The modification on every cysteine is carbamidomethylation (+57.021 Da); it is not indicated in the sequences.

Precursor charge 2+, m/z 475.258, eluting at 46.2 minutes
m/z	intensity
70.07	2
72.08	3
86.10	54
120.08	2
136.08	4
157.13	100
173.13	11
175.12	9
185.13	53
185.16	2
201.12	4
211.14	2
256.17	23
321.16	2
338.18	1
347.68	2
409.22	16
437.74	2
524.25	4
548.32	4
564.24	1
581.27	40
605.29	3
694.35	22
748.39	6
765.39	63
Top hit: AIALGDAYR 0.99
Mods: none; Theoretical neutral mass: 948.5029 Da; Stretches of unproven order: A1-I2
Assignments: {"L/I immonium": 86.10, "Y immonium": 136.08, "a2": 157.13, "y1": 175.12, "b2": 185.13, "b3": 256.17, "y2-NH3": 321.16, "y2": 338.18, "y6²⁺": 347.68, "y3": 409.22, "y4": 524.25, "y5-NH3": 564.24, "y5": 581.27, "y6": 694.35, "y7": 765.39}

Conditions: Taxon: Methylocystis hydrogenophila. Recorded for this sample: strain: SC2; material: cells. Digestion enzyme: trypsin. Instrument: Q Exactive.